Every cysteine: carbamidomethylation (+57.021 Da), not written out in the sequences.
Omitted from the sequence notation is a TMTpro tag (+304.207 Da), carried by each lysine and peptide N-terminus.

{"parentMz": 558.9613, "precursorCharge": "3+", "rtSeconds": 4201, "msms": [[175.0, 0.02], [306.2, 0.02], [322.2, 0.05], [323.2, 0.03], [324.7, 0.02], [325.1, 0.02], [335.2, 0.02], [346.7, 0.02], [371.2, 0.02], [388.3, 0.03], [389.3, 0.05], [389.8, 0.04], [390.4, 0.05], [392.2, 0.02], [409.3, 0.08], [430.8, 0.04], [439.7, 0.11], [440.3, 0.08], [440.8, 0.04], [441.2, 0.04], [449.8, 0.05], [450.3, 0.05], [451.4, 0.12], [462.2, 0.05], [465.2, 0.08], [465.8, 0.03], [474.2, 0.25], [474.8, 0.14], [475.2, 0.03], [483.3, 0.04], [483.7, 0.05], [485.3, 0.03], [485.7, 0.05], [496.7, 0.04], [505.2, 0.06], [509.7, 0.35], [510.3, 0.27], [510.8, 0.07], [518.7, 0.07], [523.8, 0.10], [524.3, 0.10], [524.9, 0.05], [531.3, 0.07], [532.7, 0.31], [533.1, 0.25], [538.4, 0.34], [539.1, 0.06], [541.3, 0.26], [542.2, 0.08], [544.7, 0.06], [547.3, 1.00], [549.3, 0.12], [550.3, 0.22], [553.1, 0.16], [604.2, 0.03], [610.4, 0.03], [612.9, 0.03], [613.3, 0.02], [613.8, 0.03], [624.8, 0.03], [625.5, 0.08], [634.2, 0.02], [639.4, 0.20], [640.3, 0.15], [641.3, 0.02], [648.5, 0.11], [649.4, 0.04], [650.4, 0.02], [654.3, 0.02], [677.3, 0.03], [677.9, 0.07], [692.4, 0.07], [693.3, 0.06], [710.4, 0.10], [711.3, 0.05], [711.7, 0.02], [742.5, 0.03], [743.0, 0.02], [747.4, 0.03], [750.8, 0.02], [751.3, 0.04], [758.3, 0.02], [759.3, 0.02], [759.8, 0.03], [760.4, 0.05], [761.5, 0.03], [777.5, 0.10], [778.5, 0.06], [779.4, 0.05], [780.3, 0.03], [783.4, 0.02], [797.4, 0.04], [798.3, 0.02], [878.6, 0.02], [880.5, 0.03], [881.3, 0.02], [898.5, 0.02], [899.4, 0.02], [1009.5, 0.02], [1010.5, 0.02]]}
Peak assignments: y2 +FR = 322.2, y3 +S = 409.3, y4 +E = 538.4, y5 +T = 639.4, y6 +A = 710.4, y7 +S = 797.4, y8 +T = 898.5, y8^2 = 449.8, b2 +MI = 549.3, b3 +V = 648.5, b4 +E = 777.5, b5 +T = 878.6, b6-H2O^2 = 474.2, b7-H2O^2 = 509.7, parent-H2O^3 = 553.1, b3+i = 649.4, y6+i = 711.3, b4+i = 778.5, y7+i = 798.3
Top candidate: MIVETSATESFR [80%] or MLVETSATESFR [20%]
The sequence fits with Ile and with Leu.

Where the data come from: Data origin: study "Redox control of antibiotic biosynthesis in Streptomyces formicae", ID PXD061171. The sample was obtained from Streptomyces formicae. Recorded for this sample: material: whole-cell biomass; medium: SFM agar; time: 5 days growth. The protease here was trypsin. Instrument used: Orbitrap Eclipse. Fragmentation used: CID. Low-resolution MS/MS; allow 0.5 m/z on fragment masses.